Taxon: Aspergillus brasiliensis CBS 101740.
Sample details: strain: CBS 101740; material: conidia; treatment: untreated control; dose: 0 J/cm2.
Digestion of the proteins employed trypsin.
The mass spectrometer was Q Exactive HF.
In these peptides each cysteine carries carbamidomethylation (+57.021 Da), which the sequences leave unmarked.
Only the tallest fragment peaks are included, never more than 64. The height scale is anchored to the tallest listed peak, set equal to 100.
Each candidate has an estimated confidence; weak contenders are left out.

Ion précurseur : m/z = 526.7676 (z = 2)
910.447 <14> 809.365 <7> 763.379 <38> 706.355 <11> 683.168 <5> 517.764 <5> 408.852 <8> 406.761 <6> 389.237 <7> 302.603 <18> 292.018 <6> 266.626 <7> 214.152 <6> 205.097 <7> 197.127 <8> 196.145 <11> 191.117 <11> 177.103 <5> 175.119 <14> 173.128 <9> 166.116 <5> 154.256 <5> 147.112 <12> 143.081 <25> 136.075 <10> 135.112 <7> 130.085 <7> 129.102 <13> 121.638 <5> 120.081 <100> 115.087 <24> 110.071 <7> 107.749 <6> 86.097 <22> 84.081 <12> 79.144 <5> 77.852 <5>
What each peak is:
| m/z | ion |
|---|---|
| 147.112 | y1 +K |
| 389.237 | y3 +IE |
| 706.355 | y6 +STE |
| 763.379 | y7 +G |
| 910.447 | y8 +F |
| 143.081 | b2 +AA |
| 129.102 | y1-H2O |
| 130.085 | y1-NH3 |
| 115.087 | a2 |
| 517.764 | precursor-H2O^2+ |
| 177.103 | internal FG-CO |
| 205.097 | internal FG |
| 84.081 | K-NH3 immonium |
| 86.097 | L/I immonium |
| 120.081 | F immonium |
Peptide matches:
1) AAFGSTEIEK | confident
Explained intensity: 64%
Backbone bonds with an ion: 5 of 9
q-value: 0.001
Protein's organism: Aspergillus brasiliensis
Order not shown by the fragments: S5-E7, I8-E9